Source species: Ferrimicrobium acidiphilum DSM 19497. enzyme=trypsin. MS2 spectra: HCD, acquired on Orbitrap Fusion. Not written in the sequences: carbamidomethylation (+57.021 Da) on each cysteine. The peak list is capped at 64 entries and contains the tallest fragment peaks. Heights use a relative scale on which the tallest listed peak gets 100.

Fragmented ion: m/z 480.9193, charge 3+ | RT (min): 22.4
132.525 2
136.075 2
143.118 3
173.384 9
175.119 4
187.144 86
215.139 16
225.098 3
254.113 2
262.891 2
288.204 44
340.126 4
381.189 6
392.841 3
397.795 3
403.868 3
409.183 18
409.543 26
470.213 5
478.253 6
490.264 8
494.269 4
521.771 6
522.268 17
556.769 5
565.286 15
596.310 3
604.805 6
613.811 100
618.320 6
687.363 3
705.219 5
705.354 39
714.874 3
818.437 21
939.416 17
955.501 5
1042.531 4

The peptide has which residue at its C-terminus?
The residue is arginine (R).

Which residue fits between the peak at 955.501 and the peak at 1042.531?
Subtraction gives 87.030, which matches the residue mass of serine (S) (87.032).

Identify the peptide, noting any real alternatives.
TLPSSHISQSDLR - secure

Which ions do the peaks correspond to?
y1 = 175.119; a2 = 187.144; b2 = 215.139; internal-SH = 225.098; y2 = 288.204; internal-PSSH = 409.183; y11+++ = 409.543; y8++ = 478.253; y4 = 490.264; y9++ = 521.771; internal-PSSHI = 522.268; y10-NH3++ = 556.769; y10++ = 565.286; y11-H2O++ = 604.805; y11++ = 613.811; y5 = 618.320; y6 = 705.354; y7 = 818.437; y8 = 955.501; y9 = 1042.531